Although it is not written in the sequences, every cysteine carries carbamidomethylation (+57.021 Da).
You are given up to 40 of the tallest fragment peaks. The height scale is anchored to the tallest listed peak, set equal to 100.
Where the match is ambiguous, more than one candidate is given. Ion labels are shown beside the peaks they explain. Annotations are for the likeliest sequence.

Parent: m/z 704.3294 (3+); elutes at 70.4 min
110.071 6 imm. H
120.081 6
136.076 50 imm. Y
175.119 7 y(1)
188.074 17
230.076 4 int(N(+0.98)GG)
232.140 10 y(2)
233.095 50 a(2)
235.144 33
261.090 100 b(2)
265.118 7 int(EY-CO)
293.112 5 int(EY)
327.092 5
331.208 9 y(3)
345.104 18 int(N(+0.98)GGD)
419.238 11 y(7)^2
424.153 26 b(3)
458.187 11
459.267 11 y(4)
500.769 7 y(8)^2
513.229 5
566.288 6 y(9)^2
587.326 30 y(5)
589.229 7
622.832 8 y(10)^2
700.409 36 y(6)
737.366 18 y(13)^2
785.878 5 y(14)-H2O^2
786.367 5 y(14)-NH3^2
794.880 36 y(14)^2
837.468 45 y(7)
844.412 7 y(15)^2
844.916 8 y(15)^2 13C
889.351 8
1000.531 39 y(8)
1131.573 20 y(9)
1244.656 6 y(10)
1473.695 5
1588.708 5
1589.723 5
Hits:
1. MEYVN(+0.98)GGDLMYHIQQVGR | confident
Mods: deamidation on N5; Calculated mass: 2109.9612 Da; Mass error: +2.4 ppm; Share of listed intensity explained: 85%; Species: Homo sapiens; Observed mass: 2109.966 Da

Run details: Biological source: Homo sapiens. Conditions of this sample: clinical group: histologically normal; time: adult; material: B cells; extract: basic reversed-phase peptide fractionation; method: basic reversed-phase fractionation, LTQ Orbitrap Elite; fraction: 18. Fragmentation method: HCD.